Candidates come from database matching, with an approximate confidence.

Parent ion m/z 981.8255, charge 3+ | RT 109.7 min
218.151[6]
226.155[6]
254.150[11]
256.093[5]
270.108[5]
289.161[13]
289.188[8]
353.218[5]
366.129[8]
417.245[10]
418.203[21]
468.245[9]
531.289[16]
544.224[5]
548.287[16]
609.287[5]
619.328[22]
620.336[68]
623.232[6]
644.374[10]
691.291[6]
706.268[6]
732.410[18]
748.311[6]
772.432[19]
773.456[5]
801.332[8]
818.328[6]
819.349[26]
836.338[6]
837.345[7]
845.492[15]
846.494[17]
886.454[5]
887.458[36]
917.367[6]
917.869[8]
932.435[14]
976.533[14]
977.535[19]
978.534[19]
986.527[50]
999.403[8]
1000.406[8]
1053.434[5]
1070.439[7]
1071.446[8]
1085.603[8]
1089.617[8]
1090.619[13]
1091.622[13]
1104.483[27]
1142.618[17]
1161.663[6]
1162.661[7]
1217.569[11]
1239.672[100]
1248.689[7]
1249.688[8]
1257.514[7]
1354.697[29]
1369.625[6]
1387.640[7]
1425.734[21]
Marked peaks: 254.15 -> int. PGV, 270.11 -> int. DPG, 289.16 -> y2+, 353.22 -> int. PGVV, 418.20 -> y3+, 468.25 -> int. PGVVD, 531.29 -> y4+, 544.22 -> b5+, 620.34 -> y11++, 644.37 -> y5+, 691.29 -> b6+, 748.31 -> b7+, 772.43 -> y6+, 819.35 -> b8+, 887.46 -> y7+, 932.44 -> b9+, 986.53 -> y8+, 1085.60 -> y9+, 1104.48 -> b11+, 1142.62 -> y10+, 1217.57 -> b12+, 1239.67 -> y11+, 1354.70 -> y12+, 1387.64 -> b14-H2O+, 1425.73 -> y13+
Proposed peptide: IAEDDFGALGDISTLADPGVVDQLIENR - high
Molecular formula: C127H203N33O47
Calculated mass: 2942.4509 Da
Precursor error: +1.3 ppm
Explained intensity: 60%
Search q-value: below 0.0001
Protein match: Acetyl-coenzyme A synthetase (acsA, A1BAR9)
Taxon: Paracoccus denitrificans
Looks chimeric with: EAGFDGTSAYAGESYDASALMLLAMQAAK/3 at m/z 980.45, with 218.15 -> y2+, 289.19 -> y3+, 417.25 -> y4+, 548.29 -> y5+, 732.41 -> y7+, 836.34 -> b9+, 845.49 -> y8+, 976.53 -> y9+, 999.40 -> b10+, 1070.44 -> b11+, 1089.62 -> y10+

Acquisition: Taxon: Paracoccus denitrificans SD1. The sample: material: cells. Protease for the digest: trypsin. Fragment spectra were generated by HCD and measured on Orbitrap Exploris 480.